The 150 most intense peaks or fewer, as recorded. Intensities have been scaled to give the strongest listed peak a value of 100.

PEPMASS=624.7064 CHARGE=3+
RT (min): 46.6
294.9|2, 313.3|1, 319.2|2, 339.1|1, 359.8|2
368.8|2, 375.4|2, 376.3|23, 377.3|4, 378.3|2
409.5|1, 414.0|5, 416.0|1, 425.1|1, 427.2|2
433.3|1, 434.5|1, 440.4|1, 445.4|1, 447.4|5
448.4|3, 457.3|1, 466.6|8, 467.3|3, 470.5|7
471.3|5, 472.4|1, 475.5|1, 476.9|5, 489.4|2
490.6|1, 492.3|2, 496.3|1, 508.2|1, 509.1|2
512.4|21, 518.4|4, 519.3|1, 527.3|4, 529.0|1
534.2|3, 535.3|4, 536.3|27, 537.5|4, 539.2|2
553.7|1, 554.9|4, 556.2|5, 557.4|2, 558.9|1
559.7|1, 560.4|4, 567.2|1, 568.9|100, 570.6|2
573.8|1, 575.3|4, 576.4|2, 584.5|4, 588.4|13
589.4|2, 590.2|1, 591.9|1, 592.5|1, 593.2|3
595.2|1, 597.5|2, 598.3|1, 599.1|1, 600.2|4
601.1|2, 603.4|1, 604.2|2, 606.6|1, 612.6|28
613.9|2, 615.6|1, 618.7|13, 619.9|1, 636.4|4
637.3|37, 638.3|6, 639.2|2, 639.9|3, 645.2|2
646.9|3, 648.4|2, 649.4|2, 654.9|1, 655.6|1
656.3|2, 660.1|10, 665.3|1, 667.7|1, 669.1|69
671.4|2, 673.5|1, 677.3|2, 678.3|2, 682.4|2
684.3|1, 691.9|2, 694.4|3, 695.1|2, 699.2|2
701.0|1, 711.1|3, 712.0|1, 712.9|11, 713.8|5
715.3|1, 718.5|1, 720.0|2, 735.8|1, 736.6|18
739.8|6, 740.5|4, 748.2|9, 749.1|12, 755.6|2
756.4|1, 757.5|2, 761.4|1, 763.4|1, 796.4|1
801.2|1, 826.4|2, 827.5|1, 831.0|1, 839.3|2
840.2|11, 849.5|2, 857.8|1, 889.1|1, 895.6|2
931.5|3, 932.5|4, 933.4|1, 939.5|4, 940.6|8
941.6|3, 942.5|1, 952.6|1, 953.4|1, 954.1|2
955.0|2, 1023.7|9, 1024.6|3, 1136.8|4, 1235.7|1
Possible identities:
1. (tmt)-QLLPDVGAIVTC(cam)K(tmt) [99%]
Molecular formula: C78[13C]8H148N18[15N]2O23S; Calculated monoisotopic mass: 1871.0956 Da; Error: +0.9 ppm; Backbone bonds with an ion: 6 of 12; Organism: Homo sapiens; Neutral mass: 1871.097 Da; Cleavage: one end was not made by the enzyme; Order not shown by the fragments: Q1-V6, G7-A8
Assigned peaks: 376.3 -> y1, 536.3 -> y2, 637.3 -> y3, 736.6 -> y4, 849.5 -> y5, 489.4 -> y7^2, 895.6 -> b6, 1023.7 -> b8, 512.4 -> b8^2, 1136.8 -> b9, 568.9 -> b9^2, 669.1 -> b11^2, 660.1 -> b11-18^2, 749.1 -> b12^2 or y12-18^2, 377.3 -> y1 iso1, 638.3 -> y3 iso1, 1024.6 -> b8 iso1

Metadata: The sample is from Homo sapiens. Recorded for this sample: material: cell line lysate. The proteins underwent trypsin digestion. Mass spectrometer: Orbitrap Fusion. Fragmentation method: CID. MS2 resolution: low (0.5 m/z tolerance).